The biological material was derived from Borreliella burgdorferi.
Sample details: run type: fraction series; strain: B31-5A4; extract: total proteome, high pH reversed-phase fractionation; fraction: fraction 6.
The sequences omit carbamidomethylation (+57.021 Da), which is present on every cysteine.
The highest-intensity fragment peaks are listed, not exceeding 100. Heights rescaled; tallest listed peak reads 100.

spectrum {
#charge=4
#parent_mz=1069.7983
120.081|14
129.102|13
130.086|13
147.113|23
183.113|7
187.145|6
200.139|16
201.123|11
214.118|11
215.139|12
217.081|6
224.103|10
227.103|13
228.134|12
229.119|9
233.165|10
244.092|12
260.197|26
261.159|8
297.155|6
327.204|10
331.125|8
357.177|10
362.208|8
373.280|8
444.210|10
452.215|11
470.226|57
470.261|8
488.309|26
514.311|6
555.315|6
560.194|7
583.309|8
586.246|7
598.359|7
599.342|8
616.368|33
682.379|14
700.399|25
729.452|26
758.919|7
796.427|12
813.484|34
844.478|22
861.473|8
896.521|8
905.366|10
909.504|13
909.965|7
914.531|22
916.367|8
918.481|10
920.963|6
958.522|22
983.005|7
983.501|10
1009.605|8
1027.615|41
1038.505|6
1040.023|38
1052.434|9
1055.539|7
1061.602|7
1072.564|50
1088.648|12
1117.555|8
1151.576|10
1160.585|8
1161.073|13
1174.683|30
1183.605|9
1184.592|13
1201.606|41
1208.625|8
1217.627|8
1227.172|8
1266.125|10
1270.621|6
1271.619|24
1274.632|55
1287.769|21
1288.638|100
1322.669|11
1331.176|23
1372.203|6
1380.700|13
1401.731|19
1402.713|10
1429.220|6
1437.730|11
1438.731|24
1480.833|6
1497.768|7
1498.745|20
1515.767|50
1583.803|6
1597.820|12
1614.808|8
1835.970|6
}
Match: KKESNIITLFLNDGFDENPGSIDLVNLSENNDIQDILK picked at isotope +1
Match confidence: strong
Mods: none; Share of listed intensity explained: 83%; Measured neutral mass: 4275.164 Da (M+1 peak); Order not shown by the fragments: E3-I6, N12-D13, G14-D16, P19-S21, I22-D23
What each peak is:
m/z 1288.638: y11
m/z 470.226: int. PGSID
m/z 1274.632: b23²⁺
m/z 1072.564: y9
m/z 1515.767: y13
m/z 1027.615: b9
m/z 1201.606: y10
m/z 1040.023: b18²⁺
m/z 813.484: b7
m/z 616.368: y5
m/z 1174.683: b10
m/z 488.309: y4
m/z 729.452: y6
m/z 260.197: y2
m/z 700.399: b6
m/z 1271.619: y11-NH3
m/z 1331.176: b24²⁺
m/z 147.113: y1
m/z 958.522: y8
m/z 844.478: y7
m/z 914.531: b8
m/z 1287.769: b11
m/z 1498.745: y13-NH3
m/z 1401.731: y12
m/z 120.081: imm. F
m/z 1380.700: b25²⁺
m/z 1184.592: y10-H2O M+1
m/z 1161.073: b21²⁺ M+1
m/z 129.102: b2²⁺
m/z 130.086: y1-NH3
m/z 215.139: int. IT
m/z 228.134: b4-H2O²⁺
m/z 244.092: int. EN
m/z 1597.820: y14-NH3
m/z 214.118: int. VN
m/z 201.123: int. SI
m/z 1437.730: b26²⁺
m/z 1322.669: b24-NH3²⁺
m/z 918.481: b16²⁺
m/z 1402.713: y12 M+1
m/z 357.177: int. DIQ
m/z 1151.576: b21-H2O²⁺
m/z 983.501: b17²⁺ M+1
m/z 327.204: int. LVN
m/z 1266.125: b23-NH3²⁺
m/z 233.165: int. LF-CO
m/z 444.210: int. ESNI
m/z 1183.605: y10-H2O
m/z 229.119: int. ID
m/z 1009.605: b9-H2O
m/z 331.125: int. ESN
m/z 1160.585: b21²⁺
m/z 583.309: int. PGSIDL
m/z 261.159: int. LF
m/z 896.521: b8-H2O
m/z 599.342: y5-NH3
m/z 362.208: int. TLF
m/z 470.261: int. IQDI
m/z 373.280: y3
m/z 983.005: b17²⁺
m/z 183.113: int. SI-H2O
m/z 1497.768: y13-H2O
m/z 598.359: y5-H2O
m/z 758.919: b13²⁺
m/z 1055.539: y9-NH3
m/z 909.965: b16-NH3²⁺
m/z 514.311: b9²⁺
m/z 1270.621: y11-H2O
m/z 217.081: int. ES
m/z 1835.970: b16
m/z 1372.203: b25-NH3²⁺
m/z 187.145: y3²⁺
m/z 1429.220: b26-NH3²⁺